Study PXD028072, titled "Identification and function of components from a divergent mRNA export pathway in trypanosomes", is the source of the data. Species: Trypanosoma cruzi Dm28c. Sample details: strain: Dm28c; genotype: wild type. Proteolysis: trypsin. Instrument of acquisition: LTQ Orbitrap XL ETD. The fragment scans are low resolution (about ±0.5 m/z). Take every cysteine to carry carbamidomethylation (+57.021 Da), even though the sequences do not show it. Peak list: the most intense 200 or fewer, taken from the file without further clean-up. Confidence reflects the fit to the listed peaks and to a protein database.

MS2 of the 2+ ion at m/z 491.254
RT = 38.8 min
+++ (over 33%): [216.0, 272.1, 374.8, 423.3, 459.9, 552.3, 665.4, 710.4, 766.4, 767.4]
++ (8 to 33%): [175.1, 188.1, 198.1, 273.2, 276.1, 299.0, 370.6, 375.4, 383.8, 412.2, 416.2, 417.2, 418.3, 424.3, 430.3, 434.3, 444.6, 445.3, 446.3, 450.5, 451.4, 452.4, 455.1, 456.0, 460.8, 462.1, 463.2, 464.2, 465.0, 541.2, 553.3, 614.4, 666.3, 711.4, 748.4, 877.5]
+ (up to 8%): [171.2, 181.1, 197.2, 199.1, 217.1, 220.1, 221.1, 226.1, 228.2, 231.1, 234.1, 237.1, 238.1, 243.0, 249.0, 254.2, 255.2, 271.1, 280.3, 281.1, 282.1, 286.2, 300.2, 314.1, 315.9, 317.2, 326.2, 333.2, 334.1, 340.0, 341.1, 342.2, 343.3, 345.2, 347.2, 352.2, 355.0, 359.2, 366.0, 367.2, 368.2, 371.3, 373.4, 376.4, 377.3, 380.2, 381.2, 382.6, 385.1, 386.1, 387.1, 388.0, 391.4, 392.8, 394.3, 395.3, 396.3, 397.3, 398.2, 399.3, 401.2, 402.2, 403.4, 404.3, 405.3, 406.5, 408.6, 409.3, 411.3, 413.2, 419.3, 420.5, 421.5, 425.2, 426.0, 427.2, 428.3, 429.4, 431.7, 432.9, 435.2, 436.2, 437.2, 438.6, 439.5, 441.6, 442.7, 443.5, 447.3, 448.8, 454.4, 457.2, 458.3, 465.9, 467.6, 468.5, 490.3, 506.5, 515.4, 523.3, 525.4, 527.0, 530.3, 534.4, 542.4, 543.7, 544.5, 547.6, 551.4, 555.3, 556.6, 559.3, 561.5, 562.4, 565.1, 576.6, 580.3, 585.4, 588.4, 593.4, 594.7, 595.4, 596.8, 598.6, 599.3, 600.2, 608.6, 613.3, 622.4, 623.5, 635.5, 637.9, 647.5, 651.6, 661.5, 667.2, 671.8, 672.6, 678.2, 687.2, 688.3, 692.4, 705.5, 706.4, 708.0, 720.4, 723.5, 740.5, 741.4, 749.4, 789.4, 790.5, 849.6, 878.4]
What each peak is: 175.1 y1 +R; 276.1 y2 +T; 423.3 y3 +F; 552.3 y4 +E; 665.4 y5 +L; 766.4 y6 +T; 383.8 y6 2+; 434.3 y7 2+ +T; 216.0 b2 +NT; 317.2 b3 +T; 430.3 b4 +L; 706.4 b6 +EF; 748.4 y6-H2O; 198.1 b2-H2O; 412.2 b4-H2O; 541.2 b5-H2O; 789.4 b7-H2O; 188.1 a2; 424.3 y3 isotope; 553.3 y4 isotope; 666.3 y5 isotope; 767.4 y6 isotope
Peptide matches:
1) NTTLEFTR [very high]
Mods: none
Chemical formula: C42H68N12O15
Monoisotopic mass: 980.4927 Da
Intensity explained: 35%
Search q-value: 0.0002
Protein match: Calcium-transporting ATPase (TCDM_06126, V5BLM1)
Position in protein: 480-487
Protein's organism: Trypanosoma cruzi
Precursor neutral mass: 980.493 Da